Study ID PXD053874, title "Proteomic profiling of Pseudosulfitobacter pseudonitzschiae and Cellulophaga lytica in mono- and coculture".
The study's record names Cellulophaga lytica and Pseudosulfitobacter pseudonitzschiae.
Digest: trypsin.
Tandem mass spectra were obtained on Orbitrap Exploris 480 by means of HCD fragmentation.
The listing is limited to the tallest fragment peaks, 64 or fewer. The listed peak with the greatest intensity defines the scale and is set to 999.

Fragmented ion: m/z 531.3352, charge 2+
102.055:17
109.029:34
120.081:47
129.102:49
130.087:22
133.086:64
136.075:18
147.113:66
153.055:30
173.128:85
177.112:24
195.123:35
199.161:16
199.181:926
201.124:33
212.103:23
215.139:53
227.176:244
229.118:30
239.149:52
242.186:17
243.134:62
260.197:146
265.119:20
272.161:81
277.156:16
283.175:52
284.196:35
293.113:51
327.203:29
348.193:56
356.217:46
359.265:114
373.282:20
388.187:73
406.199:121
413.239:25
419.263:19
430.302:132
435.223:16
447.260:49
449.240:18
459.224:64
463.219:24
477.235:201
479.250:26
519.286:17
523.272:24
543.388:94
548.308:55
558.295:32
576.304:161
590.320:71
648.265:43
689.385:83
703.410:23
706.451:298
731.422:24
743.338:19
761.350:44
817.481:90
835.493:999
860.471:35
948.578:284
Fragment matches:
147.113: y1
260.197: y2
359.265: y3
430.302: y4
543.388: y5
706.451: y6
835.493: y7
948.578: y8
227.176: b2
356.217: b3
519.286: b4
703.410: b6
129.102: y1-H2O
130.087: y1-NH3
242.186: y2-H2O
817.481: y7-H2O
199.181: a2
215.139: int(IE-CO)
243.134: int(IE)
265.119: int(EY-CO)
277.156: int(YL)
284.196: int(LAV)
293.113: int(EY)
348.193: int(YLA)
388.187: int(IEY-H2O)
406.199: int(IEY)
447.260: int(YLAV)
477.235: int(EYLA)
102.055: imm(E)
136.075: imm(Y)
Suggested sequence: IIEYLAVLK
Est. probability: 0.99
Elemental formula: C52H88N10O13 | Calculated mass: 1060.6532 Da | Error: +2.5 ppm | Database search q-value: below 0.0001 | From protein: Lon protease (lon, F0RGJ1) | Position in protein: 366-374 | Organism: Cellulophaga lytica | Precursor neutral mass: 1060.656 Da